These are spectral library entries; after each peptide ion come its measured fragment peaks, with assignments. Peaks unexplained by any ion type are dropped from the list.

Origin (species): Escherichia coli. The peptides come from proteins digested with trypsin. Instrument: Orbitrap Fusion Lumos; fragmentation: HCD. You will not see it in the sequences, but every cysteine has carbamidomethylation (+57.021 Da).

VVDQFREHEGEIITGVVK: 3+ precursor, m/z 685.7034
- 171.15 | 50 (a2)
- 187.14 | 32 (internal-IT-CO)
- 199.15 | 23 (b2)
- 215.14 | 14 (internal-IT)
- 246.18 | 16 (y2)
- 503.32 | 13 (y5)
- 506.26 | 17 (b8 2+)
- 570.78 | 32 (b9 2+)
- 616.41 | 14 (y6)
- 652.68 | 15 (y17 3+)
- 663.81 | 30 (b11 2+)
- 679.70 | 12 (p-H2O 3+)
- 680.03 | 28 (p-NH3 3+)
- 720.35 | 26 (b12 2+)
- 729.49 | 15 (y7)
- 733.91 | 12 (y13 2+)
- 776.90 | 12 (b13 2+)
- 807.44 | 11 (y14 2+)
- 846.92 | 11 (b15-H2O 2+)
- 855.93 | 24 (b15 2+)
- 871.47 | 21 (y15 2+)
- 905.46 | 18 (b16 2+)
- 905.97 | 22 (b16 2+ isotope)
- 915.55 | 31 (y9)
- 920.48 | 40 (y16-NH3 2+)
- 928.98 | 100 (y16 2+)
- 978.52 | 22 (y17 2+)
- 1044.60 | 15 (y10)
Estimated probability: 99%